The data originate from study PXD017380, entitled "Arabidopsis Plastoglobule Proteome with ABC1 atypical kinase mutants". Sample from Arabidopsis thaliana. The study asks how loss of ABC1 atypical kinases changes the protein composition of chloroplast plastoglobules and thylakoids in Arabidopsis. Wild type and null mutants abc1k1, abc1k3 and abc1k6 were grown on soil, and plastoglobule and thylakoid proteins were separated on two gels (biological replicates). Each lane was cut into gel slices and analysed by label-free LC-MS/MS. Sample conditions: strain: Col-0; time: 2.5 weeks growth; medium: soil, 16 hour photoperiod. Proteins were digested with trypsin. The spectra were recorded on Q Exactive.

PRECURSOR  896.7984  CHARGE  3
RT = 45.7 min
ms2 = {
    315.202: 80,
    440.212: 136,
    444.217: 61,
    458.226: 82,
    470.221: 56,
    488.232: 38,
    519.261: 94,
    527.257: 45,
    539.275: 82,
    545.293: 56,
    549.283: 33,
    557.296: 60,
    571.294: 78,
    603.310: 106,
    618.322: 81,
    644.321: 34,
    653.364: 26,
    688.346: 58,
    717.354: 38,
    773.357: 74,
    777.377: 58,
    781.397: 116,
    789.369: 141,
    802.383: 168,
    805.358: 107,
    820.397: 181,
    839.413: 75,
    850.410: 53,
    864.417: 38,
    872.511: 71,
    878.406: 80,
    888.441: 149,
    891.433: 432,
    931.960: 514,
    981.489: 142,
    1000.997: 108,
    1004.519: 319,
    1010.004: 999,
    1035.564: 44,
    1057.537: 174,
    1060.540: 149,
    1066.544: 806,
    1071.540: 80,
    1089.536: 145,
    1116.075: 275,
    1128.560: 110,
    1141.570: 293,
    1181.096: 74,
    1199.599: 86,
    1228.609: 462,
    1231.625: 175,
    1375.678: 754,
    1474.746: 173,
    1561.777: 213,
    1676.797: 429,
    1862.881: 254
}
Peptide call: LNTEVLGVSVDSVFSHLAW[Oxidation]VQTDR, 90%
Intensity explained: 74%
Cleavages seen: 16 of 23
Order not fixed by the main ion series: L1-E4, V20-R24
Interpreted peaks:
b4-H2O 440.212
b4 458.226
b5 557.296
y9++ 571.294
y5 618.322
y11++ 688.346
y13++ 781.397
y6-H2O 802.383
y6 820.397
y15++ 888.441
y7 891.433
y16++ 931.960
y17++ 981.489
y18-H2O++ 1000.997
y8 1004.519
y18++ 1010.004
y19-H2O++ 1057.537
y19++ 1066.544
y20++ 1116.075
y9 1141.570
y10 1228.609
y11 1375.678
y12 1474.746
y13 1561.777
y14 1676.797